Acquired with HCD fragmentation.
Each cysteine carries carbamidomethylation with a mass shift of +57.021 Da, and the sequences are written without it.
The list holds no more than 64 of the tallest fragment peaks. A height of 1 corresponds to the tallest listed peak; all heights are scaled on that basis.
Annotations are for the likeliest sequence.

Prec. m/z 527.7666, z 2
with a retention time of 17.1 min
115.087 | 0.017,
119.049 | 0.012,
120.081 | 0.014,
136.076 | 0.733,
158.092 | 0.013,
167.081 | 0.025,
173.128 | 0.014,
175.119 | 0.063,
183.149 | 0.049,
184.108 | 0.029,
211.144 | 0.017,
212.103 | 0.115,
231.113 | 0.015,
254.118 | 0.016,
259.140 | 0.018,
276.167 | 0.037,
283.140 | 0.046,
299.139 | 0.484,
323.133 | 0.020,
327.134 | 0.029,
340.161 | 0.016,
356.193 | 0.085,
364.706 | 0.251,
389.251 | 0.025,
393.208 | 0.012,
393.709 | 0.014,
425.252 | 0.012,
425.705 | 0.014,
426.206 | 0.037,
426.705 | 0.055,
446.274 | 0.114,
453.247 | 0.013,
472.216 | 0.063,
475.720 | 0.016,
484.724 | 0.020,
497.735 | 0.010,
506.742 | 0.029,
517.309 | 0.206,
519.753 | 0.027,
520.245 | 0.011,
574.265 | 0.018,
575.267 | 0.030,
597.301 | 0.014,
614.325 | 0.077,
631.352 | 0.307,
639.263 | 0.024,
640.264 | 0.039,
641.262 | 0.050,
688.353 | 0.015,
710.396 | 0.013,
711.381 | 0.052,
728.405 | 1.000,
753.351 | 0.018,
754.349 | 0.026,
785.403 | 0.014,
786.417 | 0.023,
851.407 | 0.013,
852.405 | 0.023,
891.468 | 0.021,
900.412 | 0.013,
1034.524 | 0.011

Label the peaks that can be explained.
y1 +R: 175.119
y2 +T: 276.167
y3 +L: 389.251
y4 +G: 446.274
y5 +A: 517.309
y6 +N: 631.352
y7 +P: 728.405
y7^2+: 364.706
y8 +Y: 891.468
b2 +YY: 327.134
y1-NH3: 158.092
y2-NH3: 259.140
y6-NH3: 614.325
y7-H2O: 710.396
y7-NH3: 711.381
y7-NH3^2+: 356.193
a2: 299.139
int(PN-CO): 184.108
int(PN): 212.103
int(PNA): 283.140
int(PNAG): 340.161
int(PNAGL): 453.247
Imm-Y: 136.076

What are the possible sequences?
YYPNAGLTR - good

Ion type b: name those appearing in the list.
b2.

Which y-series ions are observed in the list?
y1, y2, y3, y4, y5, y6, y7 and y8.